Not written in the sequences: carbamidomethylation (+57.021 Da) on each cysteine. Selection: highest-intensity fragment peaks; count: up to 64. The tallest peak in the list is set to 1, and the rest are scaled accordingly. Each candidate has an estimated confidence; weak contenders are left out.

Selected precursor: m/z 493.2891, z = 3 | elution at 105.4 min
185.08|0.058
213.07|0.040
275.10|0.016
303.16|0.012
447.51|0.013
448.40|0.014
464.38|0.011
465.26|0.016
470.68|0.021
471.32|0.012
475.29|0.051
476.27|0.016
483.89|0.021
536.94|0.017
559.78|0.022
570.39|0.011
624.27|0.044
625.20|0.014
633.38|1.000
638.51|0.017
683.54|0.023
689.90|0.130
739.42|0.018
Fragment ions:
- 559.78: y9^2+
- 633.38: y10^2+
- 689.90: y11^2+
- 213.07: b2
- 624.27: y10-18^2+
- 185.08: a2
Proposed sequence: VLFEHLTEIIQK[Label:13C(6)15N(2)]
Reliability: high, 90%
Modified residues: a heavy SILAC label on K12
Formula: C63[13C]6H112N14[15N]2O19
Monoisotopic mass: 1476.8432 Da
Precursor mass error: +1.6 ppm
Backbone bonds with an ion: 3 of 11

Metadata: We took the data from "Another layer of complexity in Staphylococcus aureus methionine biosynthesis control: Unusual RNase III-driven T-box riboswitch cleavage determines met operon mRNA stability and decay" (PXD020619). The sample derives from Staphylococcus aureus subsp. aureus str. Newman. The study examines how a T-box riboswitch and RNase III/RNase J-mediated RNA decay control the methionine biosynthesis operon metICFE-mdh in Staphylococcus aureus. For proteomics, bacteria grown in chemically defined medium without methionine were given methionine and sampled over time, both for label-free protein quantification and for protein half-life determination by a SILAC-style heavy/light arginine and lysine medium switch. The proteins underwent trypsin digestion. The method of fragmentation was CID. The fragment scans are low resolution (about ±0.5 m/z).